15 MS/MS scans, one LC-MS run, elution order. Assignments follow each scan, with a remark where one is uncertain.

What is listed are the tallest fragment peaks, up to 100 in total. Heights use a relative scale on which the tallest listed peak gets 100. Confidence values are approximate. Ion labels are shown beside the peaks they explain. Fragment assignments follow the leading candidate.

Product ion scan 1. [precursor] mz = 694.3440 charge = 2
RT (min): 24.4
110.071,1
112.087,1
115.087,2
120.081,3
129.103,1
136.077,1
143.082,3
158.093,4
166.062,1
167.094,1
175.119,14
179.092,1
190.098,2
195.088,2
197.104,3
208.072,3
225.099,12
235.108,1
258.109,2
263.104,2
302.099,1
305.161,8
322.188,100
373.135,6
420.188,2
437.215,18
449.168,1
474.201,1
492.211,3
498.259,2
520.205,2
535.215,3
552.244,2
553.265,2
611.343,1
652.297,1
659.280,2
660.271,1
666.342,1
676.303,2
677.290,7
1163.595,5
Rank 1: unknown

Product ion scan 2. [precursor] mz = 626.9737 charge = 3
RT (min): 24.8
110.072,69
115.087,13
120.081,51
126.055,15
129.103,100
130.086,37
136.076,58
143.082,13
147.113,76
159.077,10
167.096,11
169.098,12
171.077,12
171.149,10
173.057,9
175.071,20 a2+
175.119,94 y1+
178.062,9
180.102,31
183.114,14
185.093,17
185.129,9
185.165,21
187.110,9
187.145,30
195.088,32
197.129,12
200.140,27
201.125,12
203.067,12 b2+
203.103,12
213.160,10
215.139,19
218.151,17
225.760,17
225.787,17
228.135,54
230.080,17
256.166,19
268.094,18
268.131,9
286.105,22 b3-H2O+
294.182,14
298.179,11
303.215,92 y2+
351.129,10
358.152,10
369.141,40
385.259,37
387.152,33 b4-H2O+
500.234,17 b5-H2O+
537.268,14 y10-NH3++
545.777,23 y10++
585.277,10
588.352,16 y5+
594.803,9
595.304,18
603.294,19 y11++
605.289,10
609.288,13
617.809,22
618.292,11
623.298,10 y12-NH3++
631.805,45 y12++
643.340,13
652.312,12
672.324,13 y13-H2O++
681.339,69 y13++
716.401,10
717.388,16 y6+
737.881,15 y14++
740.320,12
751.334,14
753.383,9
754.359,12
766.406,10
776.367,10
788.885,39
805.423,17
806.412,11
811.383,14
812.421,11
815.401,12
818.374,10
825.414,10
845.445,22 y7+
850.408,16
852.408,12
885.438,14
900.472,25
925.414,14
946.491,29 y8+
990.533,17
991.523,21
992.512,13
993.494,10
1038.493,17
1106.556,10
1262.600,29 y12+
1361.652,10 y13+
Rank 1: DSTTIVGDGSTQEAVN[+0.9840]KR (prob. 0.98)
Precursor error: +1.4 ppm
Share of listed intensity explained: 29%

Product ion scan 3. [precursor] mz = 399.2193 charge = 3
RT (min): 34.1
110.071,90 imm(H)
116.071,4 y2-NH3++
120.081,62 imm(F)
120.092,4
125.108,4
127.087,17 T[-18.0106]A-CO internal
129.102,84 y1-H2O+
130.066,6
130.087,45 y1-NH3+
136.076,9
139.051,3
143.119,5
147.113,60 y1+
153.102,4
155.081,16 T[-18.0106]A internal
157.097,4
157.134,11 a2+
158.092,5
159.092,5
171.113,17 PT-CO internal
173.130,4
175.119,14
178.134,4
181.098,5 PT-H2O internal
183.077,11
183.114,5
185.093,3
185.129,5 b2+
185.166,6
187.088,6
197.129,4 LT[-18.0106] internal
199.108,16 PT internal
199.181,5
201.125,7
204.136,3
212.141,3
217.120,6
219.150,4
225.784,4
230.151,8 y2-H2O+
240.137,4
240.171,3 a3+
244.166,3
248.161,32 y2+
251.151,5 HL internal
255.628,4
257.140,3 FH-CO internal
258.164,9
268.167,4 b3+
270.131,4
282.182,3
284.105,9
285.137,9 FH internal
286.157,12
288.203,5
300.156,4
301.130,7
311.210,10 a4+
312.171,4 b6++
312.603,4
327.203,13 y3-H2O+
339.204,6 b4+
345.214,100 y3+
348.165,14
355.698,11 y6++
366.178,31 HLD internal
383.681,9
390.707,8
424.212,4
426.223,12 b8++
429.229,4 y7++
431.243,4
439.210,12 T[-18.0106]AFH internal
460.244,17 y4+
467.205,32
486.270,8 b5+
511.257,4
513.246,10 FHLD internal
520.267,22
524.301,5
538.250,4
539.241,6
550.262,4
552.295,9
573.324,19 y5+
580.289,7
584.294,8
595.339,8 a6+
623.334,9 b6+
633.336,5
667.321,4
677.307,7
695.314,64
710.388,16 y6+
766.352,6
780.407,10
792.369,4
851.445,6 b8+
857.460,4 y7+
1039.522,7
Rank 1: ALT[-18.0106]AFHLDPTK (prob. 0.85) / another sequence or form (prob. 0.15)
Precursor error: -3.0 ppm
Share of listed intensity explained: 64%

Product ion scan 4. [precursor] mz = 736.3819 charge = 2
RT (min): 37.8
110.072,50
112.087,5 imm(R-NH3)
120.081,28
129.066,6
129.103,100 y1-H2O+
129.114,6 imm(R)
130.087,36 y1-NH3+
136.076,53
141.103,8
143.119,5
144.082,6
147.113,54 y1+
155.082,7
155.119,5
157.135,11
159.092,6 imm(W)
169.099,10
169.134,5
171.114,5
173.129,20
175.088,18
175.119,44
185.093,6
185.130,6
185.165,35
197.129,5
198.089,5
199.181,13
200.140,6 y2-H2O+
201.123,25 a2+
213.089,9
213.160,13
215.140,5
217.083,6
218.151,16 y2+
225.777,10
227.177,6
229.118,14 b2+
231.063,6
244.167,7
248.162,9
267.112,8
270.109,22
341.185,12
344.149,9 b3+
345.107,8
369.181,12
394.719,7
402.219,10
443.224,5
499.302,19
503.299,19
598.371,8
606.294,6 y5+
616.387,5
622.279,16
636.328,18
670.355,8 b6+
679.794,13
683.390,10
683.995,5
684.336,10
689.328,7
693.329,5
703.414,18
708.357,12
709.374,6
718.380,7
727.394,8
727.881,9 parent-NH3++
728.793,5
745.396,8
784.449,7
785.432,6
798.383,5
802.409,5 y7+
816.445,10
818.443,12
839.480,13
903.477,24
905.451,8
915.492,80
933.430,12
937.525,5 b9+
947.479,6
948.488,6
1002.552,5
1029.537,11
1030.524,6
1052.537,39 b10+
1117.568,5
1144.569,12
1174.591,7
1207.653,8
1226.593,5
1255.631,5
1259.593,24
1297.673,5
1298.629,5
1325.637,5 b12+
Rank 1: DLDAVRPVADW[+15.9949]AK (prob. 0.90)
Precursor error: +1.7 ppm
Share of listed intensity explained: 26%

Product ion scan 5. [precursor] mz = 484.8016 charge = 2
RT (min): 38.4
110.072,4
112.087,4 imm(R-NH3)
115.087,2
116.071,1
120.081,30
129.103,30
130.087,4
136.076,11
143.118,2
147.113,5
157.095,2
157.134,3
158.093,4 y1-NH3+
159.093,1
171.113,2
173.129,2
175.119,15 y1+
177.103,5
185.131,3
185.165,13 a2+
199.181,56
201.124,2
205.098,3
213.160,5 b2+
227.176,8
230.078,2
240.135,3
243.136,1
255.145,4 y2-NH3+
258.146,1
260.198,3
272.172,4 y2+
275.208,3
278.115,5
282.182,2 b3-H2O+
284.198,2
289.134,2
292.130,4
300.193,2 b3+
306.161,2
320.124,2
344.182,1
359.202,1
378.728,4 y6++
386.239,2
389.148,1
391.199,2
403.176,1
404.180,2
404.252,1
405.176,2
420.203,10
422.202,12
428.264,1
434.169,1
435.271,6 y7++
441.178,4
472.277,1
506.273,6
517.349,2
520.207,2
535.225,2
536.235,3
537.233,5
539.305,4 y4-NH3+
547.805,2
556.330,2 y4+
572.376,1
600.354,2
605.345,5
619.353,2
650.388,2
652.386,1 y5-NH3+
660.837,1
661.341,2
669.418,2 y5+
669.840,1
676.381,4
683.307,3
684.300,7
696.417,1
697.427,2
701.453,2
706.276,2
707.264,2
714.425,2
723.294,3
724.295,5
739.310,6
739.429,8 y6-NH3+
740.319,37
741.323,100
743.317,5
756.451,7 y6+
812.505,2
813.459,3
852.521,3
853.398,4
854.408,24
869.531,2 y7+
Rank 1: VLSIQRPR (prob. 0.98)
Precursor error: -4.2 ppm
Share of listed intensity explained: 15%
Cleavage: one end was not made by the enzyme

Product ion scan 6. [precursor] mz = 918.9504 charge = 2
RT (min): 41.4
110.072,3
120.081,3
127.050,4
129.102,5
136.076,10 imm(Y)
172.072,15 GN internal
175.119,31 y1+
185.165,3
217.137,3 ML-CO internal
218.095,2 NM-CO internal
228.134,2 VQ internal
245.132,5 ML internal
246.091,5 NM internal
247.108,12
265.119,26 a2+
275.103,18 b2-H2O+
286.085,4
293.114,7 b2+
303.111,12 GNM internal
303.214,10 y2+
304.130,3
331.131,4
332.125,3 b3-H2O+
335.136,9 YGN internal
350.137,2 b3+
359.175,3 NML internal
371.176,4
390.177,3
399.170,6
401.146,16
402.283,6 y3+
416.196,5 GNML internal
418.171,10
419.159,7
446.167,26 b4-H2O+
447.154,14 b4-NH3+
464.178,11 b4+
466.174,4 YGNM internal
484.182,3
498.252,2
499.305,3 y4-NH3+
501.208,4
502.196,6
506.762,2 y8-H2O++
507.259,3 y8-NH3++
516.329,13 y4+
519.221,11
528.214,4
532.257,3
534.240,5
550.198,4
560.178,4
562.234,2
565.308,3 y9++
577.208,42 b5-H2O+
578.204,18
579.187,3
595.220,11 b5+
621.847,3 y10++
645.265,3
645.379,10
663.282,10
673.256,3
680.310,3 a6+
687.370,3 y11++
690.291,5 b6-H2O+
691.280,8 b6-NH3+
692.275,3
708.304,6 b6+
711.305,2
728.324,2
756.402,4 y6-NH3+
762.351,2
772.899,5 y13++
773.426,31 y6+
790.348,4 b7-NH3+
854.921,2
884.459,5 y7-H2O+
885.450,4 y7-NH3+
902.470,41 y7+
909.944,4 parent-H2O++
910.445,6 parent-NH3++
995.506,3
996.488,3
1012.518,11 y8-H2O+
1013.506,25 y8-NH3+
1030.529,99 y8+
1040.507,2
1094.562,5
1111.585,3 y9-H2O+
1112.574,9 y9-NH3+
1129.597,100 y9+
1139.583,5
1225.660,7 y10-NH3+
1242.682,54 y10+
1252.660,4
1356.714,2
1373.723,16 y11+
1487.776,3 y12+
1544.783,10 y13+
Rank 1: EYGNMLVQEQENVKR (prob. 0.99)
Precursor error: +1.4 ppm
Share of listed intensity explained: 78%
Cleavage: one end was not made by the enzyme

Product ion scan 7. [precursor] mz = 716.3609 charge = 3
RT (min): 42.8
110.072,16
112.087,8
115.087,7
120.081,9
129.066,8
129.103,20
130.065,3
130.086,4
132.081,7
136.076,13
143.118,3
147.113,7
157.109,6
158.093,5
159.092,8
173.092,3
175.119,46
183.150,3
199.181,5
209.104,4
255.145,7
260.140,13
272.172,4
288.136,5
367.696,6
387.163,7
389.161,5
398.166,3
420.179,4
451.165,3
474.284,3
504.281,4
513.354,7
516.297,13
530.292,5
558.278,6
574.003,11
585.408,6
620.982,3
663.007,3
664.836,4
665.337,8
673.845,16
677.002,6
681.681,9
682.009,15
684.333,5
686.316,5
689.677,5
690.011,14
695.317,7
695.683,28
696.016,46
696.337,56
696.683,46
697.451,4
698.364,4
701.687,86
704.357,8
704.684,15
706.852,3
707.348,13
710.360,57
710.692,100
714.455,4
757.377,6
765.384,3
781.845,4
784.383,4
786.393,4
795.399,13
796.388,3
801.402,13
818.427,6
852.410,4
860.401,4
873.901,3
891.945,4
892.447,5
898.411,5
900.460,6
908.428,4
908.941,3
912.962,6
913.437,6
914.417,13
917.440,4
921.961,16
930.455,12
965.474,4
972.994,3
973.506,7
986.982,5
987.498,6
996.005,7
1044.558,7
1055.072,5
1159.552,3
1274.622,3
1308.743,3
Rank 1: no confident match

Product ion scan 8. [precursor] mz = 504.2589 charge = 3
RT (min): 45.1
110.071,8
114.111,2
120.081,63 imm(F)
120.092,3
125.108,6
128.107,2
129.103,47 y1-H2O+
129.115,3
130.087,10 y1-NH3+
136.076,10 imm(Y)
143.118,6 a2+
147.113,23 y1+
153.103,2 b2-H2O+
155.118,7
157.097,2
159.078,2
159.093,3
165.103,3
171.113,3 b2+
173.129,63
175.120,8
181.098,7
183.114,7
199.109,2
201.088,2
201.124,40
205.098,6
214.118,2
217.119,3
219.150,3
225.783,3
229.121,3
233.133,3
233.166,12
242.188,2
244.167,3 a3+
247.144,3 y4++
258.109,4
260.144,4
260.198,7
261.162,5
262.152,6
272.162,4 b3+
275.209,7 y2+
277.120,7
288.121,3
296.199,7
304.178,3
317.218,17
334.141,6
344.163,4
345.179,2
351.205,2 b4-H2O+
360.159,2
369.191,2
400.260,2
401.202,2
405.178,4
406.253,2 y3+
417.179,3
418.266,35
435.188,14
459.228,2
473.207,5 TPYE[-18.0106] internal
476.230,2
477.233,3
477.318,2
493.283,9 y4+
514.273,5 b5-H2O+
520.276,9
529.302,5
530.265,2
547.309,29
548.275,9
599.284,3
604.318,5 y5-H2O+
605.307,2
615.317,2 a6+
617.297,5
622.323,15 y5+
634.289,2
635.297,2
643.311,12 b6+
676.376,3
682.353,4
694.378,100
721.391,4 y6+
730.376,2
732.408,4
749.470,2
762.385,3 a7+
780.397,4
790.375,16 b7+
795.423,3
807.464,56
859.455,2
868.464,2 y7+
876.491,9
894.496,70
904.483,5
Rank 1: GLTPYE[-18.0106]FVESMKK (prob. 0.65) / GLT[-18.0106]PYEFVESMKK (prob. 0.15) / another sequence or form (prob. 0.20)
Positional isomers that this scan does not fully resolve.

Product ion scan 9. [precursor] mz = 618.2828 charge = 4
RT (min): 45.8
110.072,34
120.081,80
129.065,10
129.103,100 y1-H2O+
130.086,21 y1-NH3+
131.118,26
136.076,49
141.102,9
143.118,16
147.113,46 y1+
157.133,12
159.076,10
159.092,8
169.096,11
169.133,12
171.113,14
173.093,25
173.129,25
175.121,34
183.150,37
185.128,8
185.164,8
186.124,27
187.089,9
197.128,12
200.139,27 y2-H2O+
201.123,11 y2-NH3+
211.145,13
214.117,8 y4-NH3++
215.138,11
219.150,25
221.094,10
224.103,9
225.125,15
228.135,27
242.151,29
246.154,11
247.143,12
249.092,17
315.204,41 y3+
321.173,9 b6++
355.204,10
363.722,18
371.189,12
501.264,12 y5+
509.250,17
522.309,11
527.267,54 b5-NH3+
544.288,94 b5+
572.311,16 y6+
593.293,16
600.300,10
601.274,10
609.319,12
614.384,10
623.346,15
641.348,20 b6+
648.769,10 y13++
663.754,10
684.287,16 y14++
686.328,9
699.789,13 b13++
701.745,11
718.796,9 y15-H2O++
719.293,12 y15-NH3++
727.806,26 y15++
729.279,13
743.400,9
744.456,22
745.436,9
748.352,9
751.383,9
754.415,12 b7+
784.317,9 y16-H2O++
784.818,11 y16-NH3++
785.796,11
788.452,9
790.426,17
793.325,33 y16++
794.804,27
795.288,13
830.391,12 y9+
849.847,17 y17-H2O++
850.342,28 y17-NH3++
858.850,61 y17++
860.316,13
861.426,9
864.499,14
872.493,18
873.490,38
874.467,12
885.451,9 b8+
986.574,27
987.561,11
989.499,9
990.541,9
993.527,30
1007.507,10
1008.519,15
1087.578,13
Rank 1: KMGINPIMMSAGELESGNAGEPAK plus a calcium ion in place of two protons (+37.947 Da), site not determined (prob. 0.90)

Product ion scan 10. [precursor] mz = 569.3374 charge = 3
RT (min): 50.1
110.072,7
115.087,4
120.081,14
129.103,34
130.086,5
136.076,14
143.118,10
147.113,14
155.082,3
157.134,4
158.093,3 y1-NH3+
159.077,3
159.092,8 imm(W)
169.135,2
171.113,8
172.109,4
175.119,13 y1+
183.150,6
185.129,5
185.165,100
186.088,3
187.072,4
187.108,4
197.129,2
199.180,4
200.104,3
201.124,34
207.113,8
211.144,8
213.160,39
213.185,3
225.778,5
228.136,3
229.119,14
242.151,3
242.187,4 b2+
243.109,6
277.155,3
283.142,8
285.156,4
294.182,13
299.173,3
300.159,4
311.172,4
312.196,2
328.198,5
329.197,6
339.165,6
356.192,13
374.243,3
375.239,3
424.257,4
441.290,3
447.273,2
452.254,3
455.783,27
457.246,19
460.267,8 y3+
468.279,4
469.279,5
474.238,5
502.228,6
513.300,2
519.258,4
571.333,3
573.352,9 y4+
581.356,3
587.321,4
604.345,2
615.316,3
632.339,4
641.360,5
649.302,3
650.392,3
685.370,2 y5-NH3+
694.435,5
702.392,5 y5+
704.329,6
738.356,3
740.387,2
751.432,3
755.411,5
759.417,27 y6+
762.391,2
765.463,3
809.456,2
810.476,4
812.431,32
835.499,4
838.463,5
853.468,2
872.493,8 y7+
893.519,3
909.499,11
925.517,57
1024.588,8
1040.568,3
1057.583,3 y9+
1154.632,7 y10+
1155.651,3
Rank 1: LKPLPPGQLGEIWVR at M+3 (prob. 0.90)
Share of listed intensity explained: 12%

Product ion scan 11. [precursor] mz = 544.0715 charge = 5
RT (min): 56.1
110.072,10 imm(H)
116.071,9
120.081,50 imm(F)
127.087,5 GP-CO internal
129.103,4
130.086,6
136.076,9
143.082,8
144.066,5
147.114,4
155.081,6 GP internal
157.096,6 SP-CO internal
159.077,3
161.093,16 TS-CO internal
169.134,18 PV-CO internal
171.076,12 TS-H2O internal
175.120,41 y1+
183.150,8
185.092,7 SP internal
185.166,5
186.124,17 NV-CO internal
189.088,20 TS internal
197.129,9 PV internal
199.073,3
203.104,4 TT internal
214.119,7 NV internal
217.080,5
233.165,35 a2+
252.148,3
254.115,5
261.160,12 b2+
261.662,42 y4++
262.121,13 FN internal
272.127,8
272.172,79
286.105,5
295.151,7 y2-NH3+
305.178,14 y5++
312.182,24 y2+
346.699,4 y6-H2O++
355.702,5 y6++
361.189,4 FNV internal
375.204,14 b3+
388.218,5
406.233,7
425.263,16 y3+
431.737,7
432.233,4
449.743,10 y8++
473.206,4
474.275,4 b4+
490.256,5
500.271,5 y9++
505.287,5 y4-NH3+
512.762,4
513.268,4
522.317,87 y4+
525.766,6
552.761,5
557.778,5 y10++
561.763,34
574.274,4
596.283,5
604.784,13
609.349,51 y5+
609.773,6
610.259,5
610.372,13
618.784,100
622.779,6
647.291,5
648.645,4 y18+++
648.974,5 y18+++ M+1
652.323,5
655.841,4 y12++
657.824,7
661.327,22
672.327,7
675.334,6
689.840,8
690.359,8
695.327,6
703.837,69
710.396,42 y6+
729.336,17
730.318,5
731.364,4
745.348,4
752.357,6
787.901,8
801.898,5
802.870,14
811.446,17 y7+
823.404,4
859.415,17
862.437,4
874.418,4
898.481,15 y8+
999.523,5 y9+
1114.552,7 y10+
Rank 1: IFNVLGEPVDNLGPVDTSTTSPIHR, carrying a potassium ion in place of a proton (+37.956 Da) at an undetermined site (prob. 0.90)

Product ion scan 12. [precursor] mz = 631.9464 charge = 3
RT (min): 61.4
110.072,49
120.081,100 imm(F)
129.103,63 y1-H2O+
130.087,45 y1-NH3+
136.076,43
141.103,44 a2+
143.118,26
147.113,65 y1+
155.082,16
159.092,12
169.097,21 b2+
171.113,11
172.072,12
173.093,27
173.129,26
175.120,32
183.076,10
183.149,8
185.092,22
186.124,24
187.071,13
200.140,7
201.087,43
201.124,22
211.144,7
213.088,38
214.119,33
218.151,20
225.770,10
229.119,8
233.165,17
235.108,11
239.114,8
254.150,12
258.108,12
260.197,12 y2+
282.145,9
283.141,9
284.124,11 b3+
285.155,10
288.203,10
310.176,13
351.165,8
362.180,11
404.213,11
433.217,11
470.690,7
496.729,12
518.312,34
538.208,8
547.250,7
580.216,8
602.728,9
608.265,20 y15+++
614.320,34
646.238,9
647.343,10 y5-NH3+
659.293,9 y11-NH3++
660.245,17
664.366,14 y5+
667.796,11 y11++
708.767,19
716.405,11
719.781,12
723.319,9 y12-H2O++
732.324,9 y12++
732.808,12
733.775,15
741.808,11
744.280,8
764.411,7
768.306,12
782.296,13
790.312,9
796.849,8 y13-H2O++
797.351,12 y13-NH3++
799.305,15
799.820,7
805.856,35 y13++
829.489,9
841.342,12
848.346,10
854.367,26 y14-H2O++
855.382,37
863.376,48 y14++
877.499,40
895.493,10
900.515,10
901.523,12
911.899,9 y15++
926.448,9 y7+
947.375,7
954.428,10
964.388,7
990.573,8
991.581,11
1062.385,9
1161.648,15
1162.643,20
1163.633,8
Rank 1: APDFEAEAVFDQEFIK with a potassium ion in place of a proton (+37.956 Da) (unlocalised) (prob. 0.90)

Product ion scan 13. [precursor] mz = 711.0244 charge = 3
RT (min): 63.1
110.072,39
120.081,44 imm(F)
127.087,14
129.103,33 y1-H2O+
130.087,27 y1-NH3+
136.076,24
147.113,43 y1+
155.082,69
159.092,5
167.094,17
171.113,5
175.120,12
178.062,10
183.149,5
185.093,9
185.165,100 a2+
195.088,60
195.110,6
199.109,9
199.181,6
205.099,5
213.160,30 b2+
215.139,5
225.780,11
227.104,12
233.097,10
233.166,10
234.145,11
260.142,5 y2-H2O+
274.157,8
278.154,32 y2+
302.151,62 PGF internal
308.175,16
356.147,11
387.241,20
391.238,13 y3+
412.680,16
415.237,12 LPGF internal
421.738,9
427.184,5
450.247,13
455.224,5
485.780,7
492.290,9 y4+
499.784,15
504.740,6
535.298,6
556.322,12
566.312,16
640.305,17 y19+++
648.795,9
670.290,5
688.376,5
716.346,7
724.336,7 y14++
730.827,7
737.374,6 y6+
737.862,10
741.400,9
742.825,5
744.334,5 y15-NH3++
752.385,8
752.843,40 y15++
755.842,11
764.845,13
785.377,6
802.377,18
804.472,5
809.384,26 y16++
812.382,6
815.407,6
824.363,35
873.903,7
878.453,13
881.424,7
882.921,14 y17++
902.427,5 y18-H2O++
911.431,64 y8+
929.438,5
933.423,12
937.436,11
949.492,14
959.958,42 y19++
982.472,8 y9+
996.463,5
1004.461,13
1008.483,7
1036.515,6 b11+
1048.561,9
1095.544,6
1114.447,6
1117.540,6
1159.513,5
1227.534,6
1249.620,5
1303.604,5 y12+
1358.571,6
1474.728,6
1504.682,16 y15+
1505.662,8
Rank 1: VLPGFLGGSADLASSNMTLMK with a sodium ion in place of a proton (+21.982 Da); the site is not settled (prob. 0.90)

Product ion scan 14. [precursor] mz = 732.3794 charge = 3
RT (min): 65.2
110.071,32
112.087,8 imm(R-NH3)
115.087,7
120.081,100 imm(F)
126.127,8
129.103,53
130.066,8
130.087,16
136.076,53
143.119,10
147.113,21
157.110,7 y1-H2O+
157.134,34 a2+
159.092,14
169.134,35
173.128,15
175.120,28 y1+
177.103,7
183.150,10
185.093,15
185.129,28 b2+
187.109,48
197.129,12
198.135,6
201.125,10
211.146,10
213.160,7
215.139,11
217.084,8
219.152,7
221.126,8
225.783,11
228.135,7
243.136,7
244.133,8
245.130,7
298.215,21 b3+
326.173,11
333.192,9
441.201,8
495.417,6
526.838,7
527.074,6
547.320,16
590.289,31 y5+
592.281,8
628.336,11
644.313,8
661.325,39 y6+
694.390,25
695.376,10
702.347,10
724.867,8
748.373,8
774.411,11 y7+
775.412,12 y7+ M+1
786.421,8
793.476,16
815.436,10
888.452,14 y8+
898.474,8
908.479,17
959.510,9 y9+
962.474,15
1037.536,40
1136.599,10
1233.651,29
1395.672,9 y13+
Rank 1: AIIAPSMLSSDFANLASEAQR at M+3 (prob. 0.90)
Share of listed intensity explained: 31%

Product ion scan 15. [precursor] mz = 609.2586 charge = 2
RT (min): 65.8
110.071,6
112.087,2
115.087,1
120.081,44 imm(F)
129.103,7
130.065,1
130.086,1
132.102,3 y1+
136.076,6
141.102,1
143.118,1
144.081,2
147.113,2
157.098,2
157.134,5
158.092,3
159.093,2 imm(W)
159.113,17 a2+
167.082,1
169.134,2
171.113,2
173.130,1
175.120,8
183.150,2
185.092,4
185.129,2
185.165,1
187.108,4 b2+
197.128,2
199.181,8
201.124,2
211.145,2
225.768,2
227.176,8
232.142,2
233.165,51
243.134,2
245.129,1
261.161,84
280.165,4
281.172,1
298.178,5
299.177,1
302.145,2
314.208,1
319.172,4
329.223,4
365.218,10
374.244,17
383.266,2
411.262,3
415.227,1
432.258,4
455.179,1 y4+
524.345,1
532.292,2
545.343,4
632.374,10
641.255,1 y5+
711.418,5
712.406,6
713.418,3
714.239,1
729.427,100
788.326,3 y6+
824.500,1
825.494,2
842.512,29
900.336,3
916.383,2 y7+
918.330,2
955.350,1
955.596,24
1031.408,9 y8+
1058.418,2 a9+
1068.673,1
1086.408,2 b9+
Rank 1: SVDQFWDGEL and a sodium ion in place of a proton (+21.982 Da), position not fixed by the fragments (prob. 0.65) / another sequence or form (prob. 0.35)

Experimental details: For digestion, trypsin was used. These are HCD spectra.